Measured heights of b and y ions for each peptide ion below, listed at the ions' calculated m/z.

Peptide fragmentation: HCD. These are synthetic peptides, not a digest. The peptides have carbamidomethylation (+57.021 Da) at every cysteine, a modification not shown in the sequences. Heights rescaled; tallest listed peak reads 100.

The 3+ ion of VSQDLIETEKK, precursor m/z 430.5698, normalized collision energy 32
[147.113,24] <y1>
[187.108,22] <b2>
[253.153,4] <y4++>
[275.208,57] <y2>
[315.166,3] <b3>
[317.674,2] <y5++>
[374.216,6] <y6++>
[404.250,14] <y3>
[430.193,23] <b4>
[430.758,6] <y7++>
[488.271,5] <y8++>
[505.298,55] <y4>
[552.301,5] <y9++>
[572.298,3] <b10++>
[595.817,22] <y10++>
[634.341,100] <y5>
[747.425,65] <y6>
[860.509,28] <y7>
[975.536,61] <y8>

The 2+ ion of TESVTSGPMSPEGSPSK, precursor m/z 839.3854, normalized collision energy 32
[147.113,7] <y1>
[231.098,82] <b2>
[318.130,61] <b3>
[331.198,59] <y3>
[417.198,9] <b4>
[475.251,21] <y5>
[508.740,6] <y10++>
[518.246,8] <b5>
[631.290,7] <y13++>
[701.346,100] <y7>
[788.378,50] <y8>
[919.419,4] <y9>
[1016.472,87] <y10>
[1073.493,87] <y11>
[1074.477,57] <b11>
[1160.525,71] <y12>
[1261.573,94] <y13>
[1447.673,6] <y15>

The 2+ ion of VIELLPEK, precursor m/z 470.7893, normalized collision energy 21
[147.113,3] <y1>
[213.160,50] <b2>
[342.202,21] <b3>
[373.208,44] <y3>
[421.255,2] <y7++>
[455.286,14] <b4>
[486.292,32] <y4>
[568.370,11] <b5>
[599.376,25] <y5>
[728.419,100] <y6>
[841.503,16] <y7>

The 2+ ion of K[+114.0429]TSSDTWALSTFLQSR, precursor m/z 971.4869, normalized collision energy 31
[175.119,9] <y1>
[262.151,15] <y2>
[344.193,27] <b2>
[390.210,19] <y3>
[431.225,16] <b3>
[503.294,20] <y4>
[518.257,7] <b4>
[633.284,17] <b5>
[650.362,23] <y5>
[734.332,15] <b6>
[751.410,29] <y6>
[838.442,99] <y7>
[920.411,19] <b7>
[951.526,70] <y8>
[991.448,19] <b8>
[1022.563,100] <y9>
[1104.532,18] <b9>
[1191.564,5] <b10>
[1208.642,52] <y10>
[1309.690,39] <y11>
[1424.717,18] <y12>
[1439.680,3] <b12>
[1511.749,20] <y13>
[1552.764,2] <b13>
[1598.781,50] <y14>
[1699.829,13] <y15>

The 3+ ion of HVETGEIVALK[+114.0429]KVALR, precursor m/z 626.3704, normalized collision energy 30
[175.119,18] <y1>
[237.135,52] <b2>
[288.203,7] <y2>
[293.705,2] <y5++>
[327.148,2] <b6++>
[359.240,21] <y3>
[366.177,7] <b3>
[383.690,4] <b7++>
[414.774,13] <y6++>
[433.224,11] <b8++>
[458.309,21] <y4>
[467.225,2] <b4>
[468.743,4] <b9++>
[471.316,19] <y7++>
[506.835,29] <y8++>
[524.246,4] <b5>
[556.369,12] <y9++>
[586.404,39] <y5>
[612.911,8] <y10++>
[653.289,32] <b6>
[677.432,2] <y11++>
[705.943,11] <y12++>
[710.401,3] <b12++>
[756.467,20] <y13++>
[759.936,6] <b13++>
[766.373,40] <b7>
[795.454,3] <b14++>
[820.988,100] <y14++>
[828.541,28] <y6>
[851.996,5] <b15++>
[865.441,19] <b8>
[870.523,39] <y15++>
[936.479,16] <b9>
[941.625,24] <y7>
[1012.663,31] <y8>
[1049.563,6] <b10>
[1111.731,13] <y9>
[1224.815,2] <y10>

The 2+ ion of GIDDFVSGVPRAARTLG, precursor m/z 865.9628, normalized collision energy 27
[171.113,2] <b2>
[401.167,5] <b4>
[421.254,2] <y8++>
[446.272,2] <y4>
[499.299,4] <y10++>
[542.815,5] <y11++>
[548.235,8] <b5>
[588.346,3] <y6>
[647.304,5] <b6>
[665.883,100] <y13++>
[721.381,12] <b14++>
[723.397,75] <y14++>
[771.905,6] <b15++>
[780.910,4] <y15++>
[791.357,2] <b8>
[828.447,10] <b16++>
[837.452,7] <y16++>
[841.500,4] <y8>
[890.425,3] <b9>
[1084.622,3] <y11>
[1143.579,2] <b11>
[1445.786,3] <y14>

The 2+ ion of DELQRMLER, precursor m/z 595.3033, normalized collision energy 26
[175.119,25] <y1>
[245.077,8] <b2>
[304.162,1] <y2>
[358.161,1] <b3>
[417.246,2] <y3>
[473.269,29] <y7++>
[537.790,100] <y8++>
[548.286,6] <y4>
[642.321,3] <b5>
[773.361,2] <b6>
[1015.488,28] <b8>

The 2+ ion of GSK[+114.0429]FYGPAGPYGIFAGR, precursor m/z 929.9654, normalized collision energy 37
[175.119,9] <y1>
[232.140,7] <y2>
[303.178,10] <y3>
[387.199,16] <b3>
[450.246,19] <y4>
[490.235,1] <b9++>
[534.267,6] <b4>
[563.330,5] <y5>
[620.352,11] <y6>
[697.330,3] <b5>
[754.352,1] <b6>
[783.415,4] <y7>
[880.468,22] <y8>
[937.489,34] <y9>
[1008.526,9] <y10>
[1105.579,62] <y11>
[1162.600,100] <y12>
[1325.664,62] <y13>
[1472.732,28] <y14>

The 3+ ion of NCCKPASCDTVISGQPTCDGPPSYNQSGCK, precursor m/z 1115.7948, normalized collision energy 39
[147.113,24] <y1>
[275.081,89] <b2>
[307.143,41] <y2>
[364.165,50] <y3>
[435.112,63] <b3>
[451.197,100] <y4>
[520.727,12] <y9++>
[547.197,22] <b9++>
[563.206,27] <b4>
[569.253,20] <y10++>
[579.255,33] <y5>
[597.720,29] <b10++>
[660.259,20] <b5>
[693.298,85] <y6>
[731.296,52] <b6>
[818.328,17] <b7>
[834.343,7] <y15++>
[856.362,44] <y7>
[943.394,30] <y8>
[1040.447,73] <y9>
[1093.386,20] <b9>
[1137.499,97] <y10>
[1194.521,91] <y11>
[1293.502,24] <b11>
[1309.548,14] <y12>
[1469.578,8] <y13>
[1667.679,15] <y15>

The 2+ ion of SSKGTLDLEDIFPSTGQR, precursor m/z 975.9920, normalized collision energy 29
[175.119,8] <y1>
[303.166,8] <b3>
[360.199,12] <y3>
[461.235,21] <b5>
[548.279,8] <y5>
[574.320,12] <b6>
[645.331,100] <y6>
[689.346,21] <b7>
[792.400,62] <y7>
[802.430,12] <b8>
[888.960,25] <y16++>
[905.484,33] <y8>
[931.473,8] <b9>
[932.476,8] <y17++>
[1020.511,29] <y9>
[1046.500,17] <b10>
[1149.553,38] <y10>
[1159.584,12] <b11>
[1262.638,33] <y11>
[1306.652,17] <b12>
[1377.664,42] <y12>
[1490.749,21] <y13>
[1591.785,8] <b15>
[1648.818,29] <y15>